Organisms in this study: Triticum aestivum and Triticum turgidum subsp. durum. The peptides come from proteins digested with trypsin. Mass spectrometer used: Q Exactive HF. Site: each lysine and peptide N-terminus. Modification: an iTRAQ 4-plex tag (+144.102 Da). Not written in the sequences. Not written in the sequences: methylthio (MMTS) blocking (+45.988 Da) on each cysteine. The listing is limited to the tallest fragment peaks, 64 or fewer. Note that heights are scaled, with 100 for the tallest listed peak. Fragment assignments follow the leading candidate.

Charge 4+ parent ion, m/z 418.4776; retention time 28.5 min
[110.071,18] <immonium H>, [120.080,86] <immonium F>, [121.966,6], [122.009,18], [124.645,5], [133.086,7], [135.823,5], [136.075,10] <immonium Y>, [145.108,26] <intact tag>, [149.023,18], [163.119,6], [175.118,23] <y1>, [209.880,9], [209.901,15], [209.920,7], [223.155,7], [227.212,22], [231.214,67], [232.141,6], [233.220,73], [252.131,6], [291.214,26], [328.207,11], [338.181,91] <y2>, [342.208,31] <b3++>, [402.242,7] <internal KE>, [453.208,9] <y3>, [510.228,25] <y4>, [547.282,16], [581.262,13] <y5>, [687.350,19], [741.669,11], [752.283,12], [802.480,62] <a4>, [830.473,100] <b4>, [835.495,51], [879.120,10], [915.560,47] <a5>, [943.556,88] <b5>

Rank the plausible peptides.
HKEFLFAGN(deam)YR 0.99

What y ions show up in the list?
y1, y2, y3, y4 and y5.

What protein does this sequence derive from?
Cupin type-1 domain-containing protein (TRITD_1Av1G021620, A0A9R0Q2J1, Triticum turgidum), residues 200 to 210 (not unique: other genes encoding it, 6).

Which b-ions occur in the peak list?
b3, b4 and b5.